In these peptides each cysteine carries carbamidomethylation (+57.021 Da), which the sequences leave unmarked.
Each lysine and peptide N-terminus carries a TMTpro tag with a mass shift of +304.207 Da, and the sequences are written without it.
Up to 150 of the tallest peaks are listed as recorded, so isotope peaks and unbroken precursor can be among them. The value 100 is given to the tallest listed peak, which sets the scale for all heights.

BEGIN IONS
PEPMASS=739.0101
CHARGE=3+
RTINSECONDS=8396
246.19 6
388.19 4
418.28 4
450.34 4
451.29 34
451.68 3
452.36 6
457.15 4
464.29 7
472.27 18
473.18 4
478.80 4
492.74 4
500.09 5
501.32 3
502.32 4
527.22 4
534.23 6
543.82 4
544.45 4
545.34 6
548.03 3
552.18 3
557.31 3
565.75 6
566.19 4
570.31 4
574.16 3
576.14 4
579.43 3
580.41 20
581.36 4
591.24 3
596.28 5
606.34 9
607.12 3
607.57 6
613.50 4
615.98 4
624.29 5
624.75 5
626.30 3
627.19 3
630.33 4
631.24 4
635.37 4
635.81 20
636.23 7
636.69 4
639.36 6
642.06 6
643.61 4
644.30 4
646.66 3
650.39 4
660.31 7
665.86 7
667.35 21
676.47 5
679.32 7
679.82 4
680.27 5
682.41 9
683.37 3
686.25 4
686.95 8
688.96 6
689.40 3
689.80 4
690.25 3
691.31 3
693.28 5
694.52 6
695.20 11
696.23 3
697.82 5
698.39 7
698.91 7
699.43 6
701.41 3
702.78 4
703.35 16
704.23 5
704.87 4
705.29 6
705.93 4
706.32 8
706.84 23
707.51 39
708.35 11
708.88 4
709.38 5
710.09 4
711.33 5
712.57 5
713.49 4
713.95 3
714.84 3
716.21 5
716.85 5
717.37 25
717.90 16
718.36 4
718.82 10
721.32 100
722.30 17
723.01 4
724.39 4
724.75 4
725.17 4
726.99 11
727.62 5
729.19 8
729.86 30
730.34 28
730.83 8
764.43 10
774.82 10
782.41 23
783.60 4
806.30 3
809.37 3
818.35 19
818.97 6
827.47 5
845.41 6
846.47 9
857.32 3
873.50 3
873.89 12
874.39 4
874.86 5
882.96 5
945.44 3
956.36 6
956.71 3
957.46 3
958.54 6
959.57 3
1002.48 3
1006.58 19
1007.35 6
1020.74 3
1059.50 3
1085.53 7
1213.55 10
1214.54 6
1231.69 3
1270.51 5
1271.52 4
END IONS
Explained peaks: 451.29 y1+; 580.41 y2+; 667.35 y3+; 782.41 y4+; 945.44 y5+; 1002.48 y6+; 695.20 y9++; 698.39 b3+; 956.36 b5+; 1085.53 b6+; 1213.55 b7+; 1270.51 b8+; 635.81 b8++; 717.37 b9++; 774.82 b10++; 818.35 b11++; 764.43 y4-H2O+; 873.89 b12-H2O++; 581.36 y2+ iso1; 783.60 y4+ iso1; 1214.54 b7+ iso1; 1271.52 b8+ iso1
Hits:
1) DYDEEEQGYDSEK - fairly confident, 90%
PTMs: only the fixed ones | Precursor error: -0.6 ppm | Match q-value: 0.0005 | Protein match: Serine/arginine-rich splicing factor 11 (SRSF11, Q05519) | Location: 424-436

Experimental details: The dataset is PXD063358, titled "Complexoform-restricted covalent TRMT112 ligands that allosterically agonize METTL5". Organism: Homo sapiens. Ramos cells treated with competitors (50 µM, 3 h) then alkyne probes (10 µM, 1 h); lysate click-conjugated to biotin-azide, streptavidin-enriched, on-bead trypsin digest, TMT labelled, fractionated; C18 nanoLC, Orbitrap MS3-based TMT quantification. Recorded for this sample: strain: Ramos; material: cells; extract: streptavidin enrichment of probe-labelled proteins (protein-directed ABPP); method: TMT multiplex, MS3, Orbitrap; multiplexed conditions: DMSO or competitors FWG-1A, FWG-1B, FWG-2A, FWG-2B (50 µM, 3 h) followed by alkyne probes FWG-3A, FWG-3B, FWG-4A, FWG-4B (10 µM, 1 h); fraction: 02. The peptides come from proteins digested with trypsin. How were the ions fragmented? By CID. Fragment m/z values are accurate only to about 0.5.